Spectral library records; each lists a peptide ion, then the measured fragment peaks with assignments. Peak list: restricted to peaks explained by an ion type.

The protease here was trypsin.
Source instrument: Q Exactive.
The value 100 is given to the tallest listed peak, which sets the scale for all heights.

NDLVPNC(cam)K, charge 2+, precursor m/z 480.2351
72.081 ... 12% <V immonium>
84.081 ... 12% <K-NH3 immonium>
86.097 ... 46% <L/I immonium>
88.040 ... 10% <D immonium>
129.103 ... 17% <y1-H2O>
130.086 ... 12% <y1-NH3>
147.113 ... 30% <y1>
197.129 ... 5% <VP internal>
202.082 ... 13% <a2>
212.103 ... 7% <PN internal>
230.078 ... 37% <b2>
307.144 ... 30% <y2>
326.135 ... 8% <b3-NH3>
343.162 ... 31% <b3>
372.134 ... 12% <PNC(cam) internal>
404.160 ... 7% <y3-NH3>
421.187 ... 15% <y3>
500.229 ... 5% <y4-H2O>
501.212 ... 11% <y4-NH3>
518.240 ... 100% <y4>
617.308 ... 19% <y5>
Probability: 99%

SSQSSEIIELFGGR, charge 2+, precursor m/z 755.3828
101.070 ... 68% <Q immonium>
120.081 ... 49% <F immonium>
175.072 ... 22% <b2>
289.162 ... 15% <y3>
303.130 ... 11% <b3>
436.227 ... 43% <y4>
549.318 ... 21% <y5>
678.353 ... 26% <y6>
791.435 ... 100% <y7>
904.520 ... 21% <y8>
1207.638 ... 22% <y11>
Probability: 99%

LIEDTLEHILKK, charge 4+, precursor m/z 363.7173
102.056 ... 8% <E immonium>
110.072 ... 26% <H immonium>
129.103 ... 100% <y1-H2O>
130.087 ... 29% <y1-NH3>
147.113 ... 35% <y1>
187.144 ... 13% <TL-CO internal>
199.181 ... 86% <a2>
215.139 ... 21% <TL internal>
217.083 ... 9% <DT internal>
223.155 ... 14% <HI-CO internal>
227.176 ... 33% <b2>
242.187 ... 12% <LK internal>
243.135 ... 11% <IE internal>
249.099 ... 51% <EH-H2O internal>
251.150 ... 15% <HI internal>
267.109 ... 27% <EH internal>
275.208 ... 18% <y2>
380.193 ... 52% <LEH internal>
388.292 ... 28% <y3>
493.278 ... 15% <LEHI internal>
501.377 ... 28% <y4>
638.436 ... 47% <y5>
749.473 ... 69% <y6-H2O>
767.477 ... 40% <y6>
880.562 ... 40% <y7>
Probability: 99%

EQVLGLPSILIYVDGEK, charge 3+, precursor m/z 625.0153
102.055 ... 8% <a1>
129.102 ... 21% <y1-H2O>
136.075 ... 38% <Y immonium>
147.113 ... 30% <y1>
167.081 ... 21% <PS-H2O internal>
185.092 ... 22% <PS internal>
199.180 ... 23% <IL-CO internal>
227.176 ... 9% <IL internal>
240.097 ... 43% <b2-H2O>
258.108 ... 21% <b2>
258.144 ... 7% <y2-H2O>
270.181 ... 13% <VLG internal>
272.124 ... 8% <VDG internal>
280.164 ... 11% <LPS-H2O internal>
298.175 ... 16% <LPS internal>
302.099 ... 7% <DGE internal>
333.177 ... 69% <y3>
339.165 ... 34% <b3-H2O>
357.176 ... 14% <b3>
411.259 ... 14% <LPSI internal>
448.202 ... 56% <y4>
452.251 ... 14% <b4-H2O>
509.269 ... 36% <b5-H2O>
527.275 ... 10% <b5>
547.271 ... 40% <y5>
622.352 ... 8% <b6-H2O>
640.365 ... 27% <b6>
710.335 ... 100% <y6>
823.419 ... 57% <y7>
936.496 ... 25% <y8>
Probability: 99%

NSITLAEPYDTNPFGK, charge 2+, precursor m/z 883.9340
129.102 ... 9% <y1-H2O>
136.076 ... 8% <Y immonium>
147.113 ... 5% <y1>
174.088 ... 8% <a2>
187.145 ... 6% <IT-CO internal>
202.083 ... 17% <b2>
204.135 ... 10% <y2>
215.139 ... 12% <IT internal>
297.156 ... 10% <b3-H2O>
315.167 ... 20% <b3>
351.204 ... 5% <y3>
376.152 ... 6% <PYD internal>
398.205 ... 18% <b4-H2O>
416.214 ... 8% <b4>
448.256 ... 49% <y4>
562.301 ... 7% <y5>
591.242 ... 9% <PYDTN internal>
663.348 ... 23% <y6>
778.375 ... 10% <y7>
1021.467 ... 6% <y9-NH3>
1038.491 ... 100% <y9>
1167.530 ... 15% <y10>
1238.568 ... 34% <y11>
1351.659 ... 8% <y12>
1452.705 ... 20% <y13>
Probability: 99%

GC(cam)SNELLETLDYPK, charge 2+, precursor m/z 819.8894
129.103 ... 19% <y1-H2O>
136.076 ... 15% <Y immonium>
147.113 ... 15% <y1>
202.083 ... 9% <SN internal>
218.060 ... 25% <b2>
226.155 ... 13% <y2-H2O>
244.166 ... 67% <y2>
330.167 ... 9% <TLD internal>
331.125 ... 15% <SNE internal>
407.230 ... 51% <y3>
444.210 ... 11% <SNEL internal>
459.211 ... 10% <ETLD internal>
522.257 ... 21% <y4>
531.155 ... 13% <b5-NH3>
548.179 ... 12% <b5>
635.342 ... 13% <y5>
644.237 ... 8% <b6-NH3>
736.389 ... 38% <y6>
847.420 ... 17% <y7-H2O>
865.428 ... 60% <y7>
978.517 ... 100% <y8>
1091.603 ... 51% <y9>
1220.639 ... 20% <y10>
1421.713 ... 26% <y12>
Probability: 99%